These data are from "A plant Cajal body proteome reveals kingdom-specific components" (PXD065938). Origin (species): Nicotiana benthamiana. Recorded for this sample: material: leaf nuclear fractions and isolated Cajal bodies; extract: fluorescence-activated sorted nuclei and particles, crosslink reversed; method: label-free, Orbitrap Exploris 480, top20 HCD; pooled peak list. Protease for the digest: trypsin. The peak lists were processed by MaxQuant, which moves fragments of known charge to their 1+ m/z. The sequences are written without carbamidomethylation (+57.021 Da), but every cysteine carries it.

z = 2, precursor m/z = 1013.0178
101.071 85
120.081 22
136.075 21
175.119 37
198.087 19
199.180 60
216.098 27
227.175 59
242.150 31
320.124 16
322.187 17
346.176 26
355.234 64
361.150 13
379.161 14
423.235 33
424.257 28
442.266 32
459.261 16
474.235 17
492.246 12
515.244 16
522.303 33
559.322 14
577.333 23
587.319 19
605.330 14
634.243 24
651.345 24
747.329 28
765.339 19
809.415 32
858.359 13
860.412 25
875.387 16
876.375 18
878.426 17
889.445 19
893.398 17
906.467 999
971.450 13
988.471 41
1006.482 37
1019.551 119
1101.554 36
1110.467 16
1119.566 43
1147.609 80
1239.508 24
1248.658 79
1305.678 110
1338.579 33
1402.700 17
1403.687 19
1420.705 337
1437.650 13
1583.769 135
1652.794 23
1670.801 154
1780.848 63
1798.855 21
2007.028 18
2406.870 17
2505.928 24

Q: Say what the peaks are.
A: {"101.071": "immonium Q", "120.081": "immonium F", "136.075": "immonium Y", "175.119": "y1", "198.087": "internal QS-18", "199.180": "a2", "216.098": "internal QS", "227.175": "b2", "242.150": "internal LQ", "322.187": "y2", "355.234": "b3", "361.150": "internal QSY-18", "379.161": "internal QSY", "423.235": "y3", "424.257": "b4-18", "442.266": "b4", "492.246": "internal LQSY", "522.303": "y4", "577.333": "a5", "587.319": "b5-18", "605.330": "b5", "651.345": "y5", "809.415": "y7", "860.412": "b8-18", "878.426": "b8", "889.445": "y8-17", "906.467": "y8", "988.471": "b9-18", "1006.482": "b9", "1019.551": "y9", "1101.554": "b10-18", "1119.566": "b10", "1147.609": "y10", "1248.658": "y11", "1305.678": "y12", "1402.700": "y13-18", "1403.687": "y13-17", "1420.705": "y13", "1583.769": "y14", "1652.794": "y15-18", "1670.801": "y15", "1780.848": "y16-18", "1798.855": "y16"}

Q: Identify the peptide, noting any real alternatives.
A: ILQSYN[+0.9840]GTQIPGTEVTFR (very strong, 99%)

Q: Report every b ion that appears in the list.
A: b2, b3, b4, b5, b8, b9 and b10.

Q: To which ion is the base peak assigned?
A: The peak at m/z 906.467 comes from y8, that is, the last 8 residues (PGTEVTFR), charge 1+.